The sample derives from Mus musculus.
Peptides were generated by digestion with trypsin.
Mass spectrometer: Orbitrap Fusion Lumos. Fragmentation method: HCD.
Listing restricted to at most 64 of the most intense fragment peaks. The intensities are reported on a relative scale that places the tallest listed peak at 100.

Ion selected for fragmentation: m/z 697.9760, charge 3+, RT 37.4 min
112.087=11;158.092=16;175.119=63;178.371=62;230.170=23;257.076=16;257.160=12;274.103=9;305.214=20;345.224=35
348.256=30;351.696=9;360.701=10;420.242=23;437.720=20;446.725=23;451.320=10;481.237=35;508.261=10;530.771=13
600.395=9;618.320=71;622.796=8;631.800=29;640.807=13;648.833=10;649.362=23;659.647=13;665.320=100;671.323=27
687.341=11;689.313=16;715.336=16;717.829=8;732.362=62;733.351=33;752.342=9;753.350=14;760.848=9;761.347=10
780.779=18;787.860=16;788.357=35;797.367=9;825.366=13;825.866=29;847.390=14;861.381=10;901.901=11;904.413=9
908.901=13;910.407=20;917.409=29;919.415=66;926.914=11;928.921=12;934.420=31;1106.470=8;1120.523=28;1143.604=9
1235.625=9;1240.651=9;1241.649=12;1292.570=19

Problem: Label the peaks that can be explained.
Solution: 665.320 [precursor-H3PO4+++], 618.320 [y6], 175.119 [y1], 732.362 [y7], 345.224 [y3], 481.237 [b7-H3PO4++], 934.420 [y9], 631.800 [b10-H3PO4++], 1120.523 [y11], 420.242 [b1], 305.214 [cleaved tag], 437.720 [b6-H3PO4++], 1292.570 [y13], 715.336 [y7-NH3], 158.092 [y1-NH3], 787.860 [y16-H3PO4++], 847.390 [y8], 753.350 [y15++], 825.366 [b14-H3PO4++], 530.771 [b8-H3PO4++], 257.160 [y2-NH3], 112.087 [R-NH3 immonium], 761.347 [b13-H3PO4++ isotope], 760.848 [b13-H3PO4++], 274.103 [int. GSE], 351.696 [b4-H3PO4++]

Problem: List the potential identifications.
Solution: (tmtpro)-DS(ph)GRGDSVSDNGSEAVR [90%]

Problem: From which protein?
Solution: Programmed cell death protein 4 (Pdcd4, Q61823), residues 70 to 86.

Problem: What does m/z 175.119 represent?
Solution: Peak at m/z 175.119, assigned y1: the last residue (R), charge 1+.